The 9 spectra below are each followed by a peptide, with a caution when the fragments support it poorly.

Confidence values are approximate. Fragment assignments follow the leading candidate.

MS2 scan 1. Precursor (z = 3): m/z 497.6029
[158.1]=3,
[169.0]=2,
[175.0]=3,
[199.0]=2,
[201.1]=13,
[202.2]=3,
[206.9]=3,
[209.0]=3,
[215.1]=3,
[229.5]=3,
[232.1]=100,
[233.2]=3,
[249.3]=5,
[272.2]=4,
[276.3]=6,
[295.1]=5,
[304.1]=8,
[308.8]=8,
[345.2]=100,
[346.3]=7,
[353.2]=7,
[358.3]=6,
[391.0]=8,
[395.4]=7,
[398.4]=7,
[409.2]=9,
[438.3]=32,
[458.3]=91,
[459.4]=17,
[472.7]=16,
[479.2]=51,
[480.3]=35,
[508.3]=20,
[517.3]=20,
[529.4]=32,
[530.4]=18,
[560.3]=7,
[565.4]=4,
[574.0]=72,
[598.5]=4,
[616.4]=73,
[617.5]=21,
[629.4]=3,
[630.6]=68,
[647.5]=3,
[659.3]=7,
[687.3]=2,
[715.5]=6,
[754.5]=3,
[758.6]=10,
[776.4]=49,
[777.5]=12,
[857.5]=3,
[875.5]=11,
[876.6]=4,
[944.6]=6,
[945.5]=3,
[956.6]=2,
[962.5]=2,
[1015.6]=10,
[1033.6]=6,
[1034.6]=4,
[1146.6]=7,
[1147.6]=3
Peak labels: y1 +R = 175.0, y2 +G = 232.1, y3 +L = 345.2, y4 +L = 458.3, y5 +A = 529.4, y6 +S = 616.4, y6²⁺ = 308.8, y7 +V = 715.5, y7²⁺ = 358.3, b2 +(cam)-FV = 304.1, b5 +QAG = 560.3, b7 +SE = 776.4, b8 +V = 875.5, b8²⁺ = 438.3, b9 +S = 962.5, b10 +A = 1033.6, b10²⁺ = 517.3, b11 +L = 1146.6, b11²⁺ = 574.0, b12²⁺ +L = 630.6, y1-NH3 = 158.1, b9-H2O²⁺ = 472.7, b10-H2O²⁺ = 508.3, a2 = 276.3, y4+i = 459.4, y6+i = 617.5, b7+i = 777.5, b8+i = 876.6, b10+i = 1034.6, b11+i = 1147.6
Top hit: (cam)-FVQAGSEVSALLGR
Reliability: 70%
Neutral mass: 1489.787 Da

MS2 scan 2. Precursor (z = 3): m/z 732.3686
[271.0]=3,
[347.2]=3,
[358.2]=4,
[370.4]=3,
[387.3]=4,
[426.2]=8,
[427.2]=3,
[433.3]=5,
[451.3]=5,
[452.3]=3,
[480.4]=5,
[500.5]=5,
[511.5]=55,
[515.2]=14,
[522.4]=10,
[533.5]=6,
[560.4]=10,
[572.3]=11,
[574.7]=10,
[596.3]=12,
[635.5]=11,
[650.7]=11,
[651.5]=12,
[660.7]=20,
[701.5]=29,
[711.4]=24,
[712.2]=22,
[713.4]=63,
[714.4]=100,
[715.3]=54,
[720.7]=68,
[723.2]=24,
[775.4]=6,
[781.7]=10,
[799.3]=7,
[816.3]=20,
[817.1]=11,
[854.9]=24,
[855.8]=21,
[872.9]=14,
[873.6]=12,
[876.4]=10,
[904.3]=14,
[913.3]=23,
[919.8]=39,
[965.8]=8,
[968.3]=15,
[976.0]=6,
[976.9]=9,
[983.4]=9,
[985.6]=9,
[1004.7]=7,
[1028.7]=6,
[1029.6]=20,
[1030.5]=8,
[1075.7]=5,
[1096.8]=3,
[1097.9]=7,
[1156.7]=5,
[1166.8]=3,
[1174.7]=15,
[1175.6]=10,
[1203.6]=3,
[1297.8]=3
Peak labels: y3 +YLR = 451.3, y5 +LA = 635.5, y8²⁺ +KEE = 511.5, y10²⁺ +GL = 596.3, y11²⁺ +E = 660.7, y13²⁺ +QI = 781.7, y14²⁺ +M(ox) = 854.9, y15²⁺ +E = 919.8, y16²⁺ +L = 976.0, b3 +(fo)-TDL = 358.2, b15²⁺ = 872.9, y3-H2O = 433.3, y7-NH3 = 876.4, y4 or b9-H2O²⁺ = 522.4, b10 or y10-NH3 = 1174.7
Top hit: (fo)-TDLEM(ox)QIEGLKEELAYLR
Reliability: 75%
Other possibilities: T(fo)DLEM(ox)QIEGLKEELAYLR (prob. 15%)
Too few site-determining ions to place the modification firmly.
From protein: Keratin, type I cytoskeletal 16 (KRT16, P08779) | Neutral mass: 2194.084 Da

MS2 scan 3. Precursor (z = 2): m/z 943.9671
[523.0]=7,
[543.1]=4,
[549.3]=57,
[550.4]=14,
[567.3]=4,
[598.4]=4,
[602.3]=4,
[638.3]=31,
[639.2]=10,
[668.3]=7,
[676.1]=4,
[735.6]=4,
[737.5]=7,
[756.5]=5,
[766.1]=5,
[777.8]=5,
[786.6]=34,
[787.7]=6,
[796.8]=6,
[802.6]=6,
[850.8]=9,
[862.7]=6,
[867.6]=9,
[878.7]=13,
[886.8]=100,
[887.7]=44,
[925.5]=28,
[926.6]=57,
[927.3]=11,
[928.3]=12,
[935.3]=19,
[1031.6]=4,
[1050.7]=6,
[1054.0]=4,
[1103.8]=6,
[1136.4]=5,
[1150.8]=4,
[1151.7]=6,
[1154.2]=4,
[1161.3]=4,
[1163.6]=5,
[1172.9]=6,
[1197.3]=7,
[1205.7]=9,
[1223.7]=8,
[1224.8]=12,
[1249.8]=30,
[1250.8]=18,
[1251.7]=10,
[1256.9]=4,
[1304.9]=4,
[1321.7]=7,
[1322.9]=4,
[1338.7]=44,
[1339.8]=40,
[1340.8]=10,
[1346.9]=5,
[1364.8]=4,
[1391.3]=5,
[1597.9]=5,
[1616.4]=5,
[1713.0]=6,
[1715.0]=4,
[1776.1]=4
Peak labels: nothing assigned
Top hit: unidentified
Neutral mass: 1885.920 Da

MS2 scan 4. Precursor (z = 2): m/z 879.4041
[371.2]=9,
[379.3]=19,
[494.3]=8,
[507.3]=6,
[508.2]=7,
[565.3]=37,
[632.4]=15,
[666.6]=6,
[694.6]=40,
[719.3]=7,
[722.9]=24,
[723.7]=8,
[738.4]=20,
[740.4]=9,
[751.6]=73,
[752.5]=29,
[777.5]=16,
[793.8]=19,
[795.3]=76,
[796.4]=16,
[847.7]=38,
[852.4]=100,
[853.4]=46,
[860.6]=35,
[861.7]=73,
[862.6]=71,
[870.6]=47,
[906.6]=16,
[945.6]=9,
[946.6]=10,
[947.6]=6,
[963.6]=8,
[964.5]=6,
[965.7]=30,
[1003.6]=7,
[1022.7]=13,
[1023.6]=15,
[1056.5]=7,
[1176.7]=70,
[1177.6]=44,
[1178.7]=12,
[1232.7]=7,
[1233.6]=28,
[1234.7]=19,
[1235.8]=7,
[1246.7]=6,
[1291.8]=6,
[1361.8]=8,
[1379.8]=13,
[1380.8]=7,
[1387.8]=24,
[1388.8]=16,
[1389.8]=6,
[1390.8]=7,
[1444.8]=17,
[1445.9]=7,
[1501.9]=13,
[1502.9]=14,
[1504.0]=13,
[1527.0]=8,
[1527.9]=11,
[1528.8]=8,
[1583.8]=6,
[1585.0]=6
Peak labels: y3 +FGR = 379.3, y4 +D = 494.3, y6 +PM(ox) = 738.4, y7 +G = 795.3, y8 +G = 852.4, y9 +L = 965.7, y10 +G = 1022.7, y12 +PG = 1176.7, y13 +G = 1233.6, y15 +PG = 1387.8, y15²⁺ = 694.6, y16 +G = 1444.8, y16²⁺ = 722.9, y17 +G = 1501.9, y17²⁺ = 751.6, b4 = 371.2, b11 = 906.6, b12 +G = 963.6, b16 = 1379.8, b17 +F = 1527.0, b18 +G = 1583.8, y7-H2O = 777.5, b6-H2O = 507.3, b6-NH3 = 508.2, b7-NH3 = 565.3, b9-NH3 = 719.3, b12-H2O = 945.6, b12-NH3 = 946.6, b13-NH3 = 1003.6, b15-H2O = 1246.7, b16-H2O = 1361.8, precursor-H2O²⁺ = 870.6, y7+i = 796.4, y8+i = 853.4, b12+i = 964.5, y12+i = 1177.6, y13+i = 1234.7, b16+i = 1380.8, y15+i = 1388.8, y16+i = 1445.9, y17+i = 1502.9, b18+i = 1585.0
Top hit: (cam)-AQGGPGGPGGLGGPM(ox)DFGR
Reliability: 65%
Neutral mass: 1756.794 Da

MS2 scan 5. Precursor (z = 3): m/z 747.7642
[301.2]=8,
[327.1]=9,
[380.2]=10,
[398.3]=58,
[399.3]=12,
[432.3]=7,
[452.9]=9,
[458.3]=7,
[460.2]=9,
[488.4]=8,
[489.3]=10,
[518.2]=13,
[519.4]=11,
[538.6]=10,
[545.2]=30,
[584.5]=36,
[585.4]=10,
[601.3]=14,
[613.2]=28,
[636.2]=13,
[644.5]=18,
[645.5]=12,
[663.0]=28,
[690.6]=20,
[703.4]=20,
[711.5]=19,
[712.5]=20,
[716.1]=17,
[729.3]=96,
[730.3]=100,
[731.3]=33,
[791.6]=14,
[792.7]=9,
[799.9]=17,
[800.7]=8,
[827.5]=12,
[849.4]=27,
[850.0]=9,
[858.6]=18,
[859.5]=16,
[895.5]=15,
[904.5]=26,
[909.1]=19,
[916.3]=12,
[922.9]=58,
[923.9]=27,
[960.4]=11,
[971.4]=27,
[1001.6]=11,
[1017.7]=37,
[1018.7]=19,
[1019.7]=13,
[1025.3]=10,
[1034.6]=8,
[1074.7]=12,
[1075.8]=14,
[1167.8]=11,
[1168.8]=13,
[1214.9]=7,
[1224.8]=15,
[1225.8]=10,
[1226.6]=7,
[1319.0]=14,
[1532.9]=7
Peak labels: y3 +PGK = 301.2, y4 +P = 398.3, y5 +F = 545.2, y6 +V = 644.5, y8 +DV = 858.6, y11 +PVL = 1167.8, y11²⁺ = 584.5, y12 +G = 1224.8, y12²⁺ = 613.2, b8 = 904.5, b8²⁺ = 452.9, b9 +I = 1017.7, b10 +G = 1074.7, b12²⁺ +PV = 636.2, b15²⁺ +LDV = 799.9, b16²⁺ +V = 849.4, b17²⁺ +F = 922.9, y4-H2O = 380.2, y9 or b18²⁺ = 971.4, y4+i = 399.3, b9+i = 1018.7, y12+i = 1225.8
Top hit: (cam)-NLGHIAQIIGPVLDVVFPPGK
Reliability: 30%
Other possibilities: NLGH(cam)IAQIIGPVLDVVFPPGK (prob. 30%)
Too few site-determining ions to place the modification firmly.
Neutral mass: 2240.271 Da

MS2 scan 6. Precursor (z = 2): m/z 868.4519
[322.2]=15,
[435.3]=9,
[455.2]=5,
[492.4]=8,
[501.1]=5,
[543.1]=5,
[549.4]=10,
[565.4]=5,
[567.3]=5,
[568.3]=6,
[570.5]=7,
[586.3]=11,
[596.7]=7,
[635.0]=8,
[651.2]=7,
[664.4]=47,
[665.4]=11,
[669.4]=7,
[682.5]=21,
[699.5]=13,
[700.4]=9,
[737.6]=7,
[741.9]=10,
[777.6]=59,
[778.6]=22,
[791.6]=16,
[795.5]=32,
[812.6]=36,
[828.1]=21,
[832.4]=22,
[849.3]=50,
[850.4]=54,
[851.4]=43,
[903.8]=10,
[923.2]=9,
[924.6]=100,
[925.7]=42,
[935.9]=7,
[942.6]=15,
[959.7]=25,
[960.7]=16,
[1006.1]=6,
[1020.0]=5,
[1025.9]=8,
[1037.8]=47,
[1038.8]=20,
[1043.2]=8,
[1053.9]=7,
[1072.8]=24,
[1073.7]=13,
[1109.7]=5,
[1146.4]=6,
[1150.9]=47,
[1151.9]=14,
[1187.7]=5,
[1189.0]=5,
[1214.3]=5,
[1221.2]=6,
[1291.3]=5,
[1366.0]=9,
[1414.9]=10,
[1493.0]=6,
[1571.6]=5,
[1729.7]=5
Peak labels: y2 +FR = 322.2, y3 +I = 435.3, y4 +N = 549.4, y5 +D = 664.4, y6 +I = 777.6, y7 +F = 924.6, y8 +L = 1037.8, y9 +L = 1150.9, y12 +QDV = 1493.0, b5 = 586.3, b6 +L = 699.5, b7 +L = 812.6, b8 +F = 959.7, b9 +I = 1072.8, b10 +D = 1187.7, b12 +NI = 1414.9, b5-H2O = 568.3, b6-NH3 = 682.5, b7-NH3 = 795.5, b8-NH3 = 942.6, y5+i = 665.4, y6+i = 778.6, y7+i = 925.7, b8+i = 960.7, y8+i = 1038.8, b9+i = 1073.7, y9+i = 1151.9
Top hit: NEQDVLLFIDNIFR
Reliability: 99%
Modified residues: none | Intensity explained: 62% | Neutral mass: 1734.889 Da

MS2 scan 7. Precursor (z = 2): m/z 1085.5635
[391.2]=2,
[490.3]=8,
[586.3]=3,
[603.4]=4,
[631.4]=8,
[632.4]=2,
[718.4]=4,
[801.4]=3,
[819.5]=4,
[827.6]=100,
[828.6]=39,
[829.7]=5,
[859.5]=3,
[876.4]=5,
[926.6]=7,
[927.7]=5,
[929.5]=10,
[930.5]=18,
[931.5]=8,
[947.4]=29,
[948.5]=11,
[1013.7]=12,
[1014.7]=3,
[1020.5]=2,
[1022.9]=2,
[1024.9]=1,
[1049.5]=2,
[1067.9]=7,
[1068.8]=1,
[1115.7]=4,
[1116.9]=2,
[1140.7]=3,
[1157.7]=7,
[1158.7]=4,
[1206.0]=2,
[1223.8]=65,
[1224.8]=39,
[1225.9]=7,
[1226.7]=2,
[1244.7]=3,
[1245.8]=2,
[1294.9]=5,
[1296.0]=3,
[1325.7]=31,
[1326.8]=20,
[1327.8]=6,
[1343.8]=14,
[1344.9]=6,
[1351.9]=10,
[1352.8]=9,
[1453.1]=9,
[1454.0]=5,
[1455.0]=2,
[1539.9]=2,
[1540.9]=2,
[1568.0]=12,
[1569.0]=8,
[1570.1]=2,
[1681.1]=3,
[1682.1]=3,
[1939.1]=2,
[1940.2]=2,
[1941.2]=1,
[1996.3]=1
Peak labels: y7 = 631.4, y9 +PV = 827.6, y10 +V = 926.6, y11 +S = 1013.7, y13 +PL = 1223.8, y14 +A = 1294.9, y15 +G = 1351.9, y16 +T = 1453.1, y17 +D = 1568.0, y18 +I = 1681.1, b4 = 490.3, b5 +I = 603.4, b6 +D = 718.4, b7 +T = 819.5, b8 +G = 876.4, b9 +A = 947.4, b11 +PL = 1157.7, b12 +S = 1244.7, b13 +V = 1343.8, b15 +PV = 1539.9, b20 = 1939.1, b5-NH3 = 586.3, b7-H2O = 801.4, b8-NH3 = 859.5, b9-H2O = 929.5, b9-NH3 = 930.5, b13-H2O = 1325.7, y7+i = 632.4, y9+i = 828.6, y10+i = 927.7, b9-NH3+i = 931.5, b9+i = 948.5, y11+i = 1014.7, b11+i = 1158.7, y13+i = 1224.8, b12+i = 1245.8, y14+i = 1296.0, b13-H2O+i = 1326.8, b13+i = 1344.9, y15+i = 1352.8, y16+i = 1454.0, b15+i = 1540.9, y17+i = 1569.0, y18+i = 1682.1, b20+i = 1940.2
Top hit: (cam)-GM(ox)EVIDTGAPLSVPVGGATLGR
Reliability: 45%
Other possibilities: GM(ox)E(cam)VIDTGAPLSVPVGGATLGR (prob. 25%)
Too few site-determining ions to place the modification firmly.
Neutral mass: 2169.112 Da

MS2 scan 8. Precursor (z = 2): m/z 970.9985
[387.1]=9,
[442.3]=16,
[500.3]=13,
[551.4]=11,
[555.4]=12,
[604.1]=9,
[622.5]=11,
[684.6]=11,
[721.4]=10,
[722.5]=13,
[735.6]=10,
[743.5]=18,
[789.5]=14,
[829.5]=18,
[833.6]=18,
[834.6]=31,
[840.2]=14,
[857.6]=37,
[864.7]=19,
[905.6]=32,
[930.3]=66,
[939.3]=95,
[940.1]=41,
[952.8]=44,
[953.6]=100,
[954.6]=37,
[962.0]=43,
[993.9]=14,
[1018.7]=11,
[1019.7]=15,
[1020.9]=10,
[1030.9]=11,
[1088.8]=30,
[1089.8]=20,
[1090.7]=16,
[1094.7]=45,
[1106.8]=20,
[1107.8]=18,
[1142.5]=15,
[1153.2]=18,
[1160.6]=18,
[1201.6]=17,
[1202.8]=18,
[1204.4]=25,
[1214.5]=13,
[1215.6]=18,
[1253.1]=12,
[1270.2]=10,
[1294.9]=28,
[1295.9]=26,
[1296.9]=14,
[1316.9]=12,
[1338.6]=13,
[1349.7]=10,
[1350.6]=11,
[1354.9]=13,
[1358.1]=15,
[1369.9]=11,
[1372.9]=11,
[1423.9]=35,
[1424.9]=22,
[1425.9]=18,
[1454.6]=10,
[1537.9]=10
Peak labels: y4 = 551.4, y5 +A = 622.5, y6 +L = 735.6, y7 +E = 864.7, y8 +E = 993.9, y9 +T = 1094.7, y11 +SL = 1294.9, y12 +E = 1423.9, b3-H2O = 387.1, b4-H2O = 500.3, b7-H2O = 829.5, b12-H2O = 1372.9, precursor-H2O²⁺ = 962.0, y11+i = 1295.9, y12+i = 1424.9
Top hit: EM(ox)QIESLTEELAYLKK
Reliability: 99%
Modified residues: oxidation on M2 | Intensity explained: 23% | From protein: Keratin, type I cytoskeletal 10 (KRT10, P13645) | Neutral mass: 1939.982 Da

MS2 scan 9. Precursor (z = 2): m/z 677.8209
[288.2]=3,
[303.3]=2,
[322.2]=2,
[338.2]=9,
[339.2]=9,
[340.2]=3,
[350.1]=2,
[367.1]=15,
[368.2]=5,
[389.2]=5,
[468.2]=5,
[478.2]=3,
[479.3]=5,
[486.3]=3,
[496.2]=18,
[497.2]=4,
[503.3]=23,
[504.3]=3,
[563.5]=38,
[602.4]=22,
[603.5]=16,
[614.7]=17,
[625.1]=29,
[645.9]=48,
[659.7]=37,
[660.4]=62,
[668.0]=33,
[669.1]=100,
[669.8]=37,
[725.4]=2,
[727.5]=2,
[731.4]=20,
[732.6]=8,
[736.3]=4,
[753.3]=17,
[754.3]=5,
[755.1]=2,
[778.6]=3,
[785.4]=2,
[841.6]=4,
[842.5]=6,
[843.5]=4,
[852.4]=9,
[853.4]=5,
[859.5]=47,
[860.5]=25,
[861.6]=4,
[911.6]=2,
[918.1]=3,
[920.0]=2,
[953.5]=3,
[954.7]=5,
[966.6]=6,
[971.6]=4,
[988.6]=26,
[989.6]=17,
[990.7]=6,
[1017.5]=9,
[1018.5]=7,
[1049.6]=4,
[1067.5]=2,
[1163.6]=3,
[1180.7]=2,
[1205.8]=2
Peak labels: y2 +LR = 288.2, y3 +T = 389.2, y4 +N = 503.3, y5 +V = 602.4, y6 +E = 731.4, y7 +Q = 859.5, y8 +E = 988.6, y9²⁺ +H = 563.5, b3 +(fo)-SNH = 367.1, b4 +E = 496.2, b6 +QE = 753.3, b7 +V = 852.4, b8 +N = 966.6, b9 +T = 1067.5, b10 +L = 1180.7, y7-H2O = 841.6, y7-NH3 = 842.5, y8-NH3 = 971.6, b3-NH3 = 350.1, b4-H2O = 478.2, b4-NH3 = 479.3, b6-NH3 = 736.3, b10-NH3 = 1163.6, a3 = 339.2, a4 = 468.2, precursor-H2O²⁺ = 669.1, b3+i = 368.2, b4+i = 497.2, y4+i = 504.3, y6+i = 732.6, b6+i = 754.3, y7-NH3+i = 843.5, b7+i = 853.4, y7+i = 860.5, y8+i = 989.6
Top hit: (fo)-SNHEQEVNTLR
Reliability: 60%
Other possibilities: S(fo)NHEQEVNTLR (prob. 25%)
Too few site-determining ions to place the modification firmly.
Neutral mass: 1353.627 Da

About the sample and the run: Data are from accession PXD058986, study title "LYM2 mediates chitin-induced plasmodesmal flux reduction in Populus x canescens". The specimen is from Populus tremula x Populus alba. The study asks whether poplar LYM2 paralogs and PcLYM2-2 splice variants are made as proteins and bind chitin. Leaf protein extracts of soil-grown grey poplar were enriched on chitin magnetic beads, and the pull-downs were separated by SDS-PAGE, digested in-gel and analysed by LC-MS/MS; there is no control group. Leaf extract chitin magnetic-bead pull-down, SDS-PAGE, excised gel region in-gel trypsin digest, C18 stage tip; nanoLC on Acclaim PepMap RSLC, Orbitrap Velos Pro, data-dependent top15 CID in ion trap (MaxQuant peak lists). The protein sample was treated with trypsin for digestion. Mass spectrometer used: LTQ Orbitrap Velos. Fragments were measured at unit resolution, so match them within 0.5 m/z.